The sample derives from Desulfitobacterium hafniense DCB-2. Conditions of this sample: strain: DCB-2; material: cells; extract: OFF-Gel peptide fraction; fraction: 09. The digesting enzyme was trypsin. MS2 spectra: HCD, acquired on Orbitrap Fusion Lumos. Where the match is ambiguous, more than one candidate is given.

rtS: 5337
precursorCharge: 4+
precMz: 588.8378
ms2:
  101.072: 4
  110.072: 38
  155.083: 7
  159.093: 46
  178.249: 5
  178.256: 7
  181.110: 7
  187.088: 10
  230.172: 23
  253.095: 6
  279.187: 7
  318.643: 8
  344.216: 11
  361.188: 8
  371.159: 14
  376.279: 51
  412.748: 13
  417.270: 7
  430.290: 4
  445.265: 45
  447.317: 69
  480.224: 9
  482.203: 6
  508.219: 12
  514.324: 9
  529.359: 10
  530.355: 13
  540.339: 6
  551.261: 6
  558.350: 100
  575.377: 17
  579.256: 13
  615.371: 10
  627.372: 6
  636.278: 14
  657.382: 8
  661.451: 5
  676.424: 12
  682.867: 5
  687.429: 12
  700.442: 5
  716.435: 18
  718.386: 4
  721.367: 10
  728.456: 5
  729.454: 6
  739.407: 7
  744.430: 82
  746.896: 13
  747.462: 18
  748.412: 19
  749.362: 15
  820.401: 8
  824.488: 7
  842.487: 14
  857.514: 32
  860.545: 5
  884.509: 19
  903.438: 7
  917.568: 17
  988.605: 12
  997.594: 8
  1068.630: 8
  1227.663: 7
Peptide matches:
1. [+229.1629]-NTLWLPGTDHAGIATQAK[+229.1629]	0.99
Matched intensity: 74% | Cleavages seen: 14 of 17 | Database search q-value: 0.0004 | Protein match: Valine--tRNA ligase (valS, B8FVG4) | Measured neutral mass: 2351.322 Da
Interpreted peaks:
101.072 → Imm-Q
110.072 → Imm-H
155.083 → int. PG
159.093 → Imm-W
230.172 → intact tag
253.095 → int. DH
344.216 → b1
371.159 → int. PGTD
376.279 → y1
417.270 → a2
430.290 → y2-NH3
445.265 → b2
447.317 → y2
508.219 → int. PGTDH
530.355 → a3
540.339 → b3-H2O
558.350 → b3
575.377 → y3
579.256 → int. PGTDHA
676.424 → y4
682.867 → b10(2+)
716.435 → a4
718.386 → b11(2+)
729.454 → y5-H2O
739.407 → y13-H2O(2+)
744.430 → b4
746.896 → b12(2+)
747.462 → y5
748.412 → y13(2+)
857.514 → b5
860.545 → y6
917.568 → y7
988.605 → y8
1227.663 → b9